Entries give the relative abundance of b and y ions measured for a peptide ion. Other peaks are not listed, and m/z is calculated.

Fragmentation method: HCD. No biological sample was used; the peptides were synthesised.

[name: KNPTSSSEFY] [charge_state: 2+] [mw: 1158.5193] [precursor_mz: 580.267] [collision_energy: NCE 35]
x:182.081, ab:1000, assignment:y1
x:243.145, ab:85, assignment:b2
x:329.150, ab:434, assignment:y2
x:340.198, ab:10, assignment:b3
x:416.196, ab:5, assignment:b8^2
x:441.246, ab:38, assignment:b4
x:528.278, ab:45, assignment:b5
x:615.310, ab:61, assignment:b6
x:702.342, ab:79, assignment:b7
x:831.384, ab:466, assignment:b8
x:917.389, ab:17, assignment:y8
x:978.453, ab:100, assignment:b9
$$$$

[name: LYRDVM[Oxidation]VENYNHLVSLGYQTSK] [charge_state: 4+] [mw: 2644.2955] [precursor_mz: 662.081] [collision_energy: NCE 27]
x:147.113, ab:65, assignment:y1
x:234.145, ab:57, assignment:y2
x:274.645, ab:60, assignment:b4^2
x:277.155, ab:39, assignment:b2
x:313.661, ab:50, assignment:y5^2
x:324.179, ab:65, assignment:b5^2
x:335.193, ab:105, assignment:y3
x:397.697, ab:737, assignment:b6^2
x:442.230, ab:50, assignment:y8^2
x:447.231, ab:232, assignment:b7^2
x:463.251, ab:119, assignment:y4
x:511.752, ab:122, assignment:b8^2
x:517.573, ab:230, assignment:b12^3
x:548.283, ab:192, assignment:b4
x:555.268, ab:185, assignment:b13^3
x:568.774, ab:42, assignment:b9^2
x:588.291, ab:69, assignment:b14^3
x:616.835, ab:63, assignment:y11^2
x:617.979, ab:48, assignment:y16^3
x:626.314, ab:135, assignment:y5
x:647.351, ab:405, assignment:b5
x:650.306, ab:71, assignment:b10^2
x:673.857, ab:120, assignment:y12^2
x:683.336, ab:793, assignment:y6
x:755.388, ab:203, assignment:y13^2
x:775.856, ab:290, assignment:b12^2
x:790.390, ab:215, assignment:y20^3
x:794.387, ab:545, assignment:b6
x:796.420, ab:233, assignment:y7
x:812.410, ab:1000, assignment:y14^2
x:832.398, ab:130, assignment:b13^2
x:844.744, ab:305, assignment:y21^3
x:876.931, ab:655, assignment:y15^2
x:881.933, ab:211, assignment:b14^2
x:883.452, ab:697, assignment:y8
x:893.455, ab:282, assignment:b7
x:925.449, ab:313, assignment:b15^2
x:926.465, ab:666, assignment:y16^2
x:982.520, ab:433, assignment:y9
x:1010.501, ab:95, assignment:b17^2
x:1095.604, ab:123, assignment:y10
$$$$

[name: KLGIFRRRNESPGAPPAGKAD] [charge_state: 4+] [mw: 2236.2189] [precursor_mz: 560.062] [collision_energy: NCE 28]
x:134.045, ab:95, assignment:y1
x:205.082, ab:104, assignment:y2
x:279.648, ab:65, assignment:y6^2
x:328.174, ab:908, assignment:y7^2
x:390.198, ab:34, assignment:y4
x:424.255, ab:32, assignment:b10^3
x:440.730, ab:14, assignment:y10^2
x:461.235, ab:59, assignment:y5
x:504.623, ab:25, assignment:b13^3
x:528.302, ab:421, assignment:b14^3
x:558.288, ab:535, assignment:y6
x:560.653, ab:414, assignment:b15^3
x:593.004, ab:35, assignment:b16^3
x:616.683, ab:195, assignment:b17^3
x:635.690, ab:200, assignment:b18^3
x:655.341, ab:130, assignment:y7
x:666.021, ab:32, assignment:y19^3
x:678.389, ab:148, assignment:b19^3
x:679.394, ab:37, assignment:b11^2
x:703.715, ab:61, assignment:y20^3
x:756.431, ab:47, assignment:b13^2
x:791.950, ab:1000, assignment:b14^2
$$$$